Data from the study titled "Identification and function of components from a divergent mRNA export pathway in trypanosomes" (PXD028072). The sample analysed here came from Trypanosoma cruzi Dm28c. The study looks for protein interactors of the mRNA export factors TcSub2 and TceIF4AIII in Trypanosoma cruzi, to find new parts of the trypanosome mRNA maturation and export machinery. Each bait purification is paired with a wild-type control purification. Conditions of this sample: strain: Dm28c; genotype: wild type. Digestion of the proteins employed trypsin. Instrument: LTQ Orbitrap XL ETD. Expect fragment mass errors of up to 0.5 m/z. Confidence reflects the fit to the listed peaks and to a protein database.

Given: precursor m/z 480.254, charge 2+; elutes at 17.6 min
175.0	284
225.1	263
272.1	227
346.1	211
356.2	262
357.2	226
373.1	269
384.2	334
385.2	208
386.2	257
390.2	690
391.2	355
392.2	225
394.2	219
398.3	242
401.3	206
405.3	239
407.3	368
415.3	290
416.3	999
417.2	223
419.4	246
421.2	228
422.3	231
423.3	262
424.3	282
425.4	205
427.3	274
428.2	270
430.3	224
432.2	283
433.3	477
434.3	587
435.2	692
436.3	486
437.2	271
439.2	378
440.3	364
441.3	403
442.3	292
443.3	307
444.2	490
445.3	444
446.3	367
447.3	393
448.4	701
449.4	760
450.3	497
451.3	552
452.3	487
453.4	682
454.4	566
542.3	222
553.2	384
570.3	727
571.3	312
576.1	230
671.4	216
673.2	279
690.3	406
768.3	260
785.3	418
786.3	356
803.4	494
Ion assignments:
175.0: y1
272.1: y2-NH3
356.2: a3
373.1: y3-NH3
384.2: b3
390.2: y3
423.3: b4-H2O
424.3: b4-NH3
441.3: b4
542.3: a5
570.3: b5
571.3: b5 M+1
671.4: b6
673.2: y6-NH3
690.3: y6
768.3: b7-NH3
785.3: b7
803.4: y7
Proposed peptide: RLNGETNR
Estimated confidence: 0.99
Also possible: none
Molecular formula: C37H66N16O14; Calculated mass: 958.4944 Da; Intensity explained: 27%; Cleavages seen: 7 of 7; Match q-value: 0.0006; Protein's organism: Trypanosoma cruzi; Measured neutral mass: 958.493 Da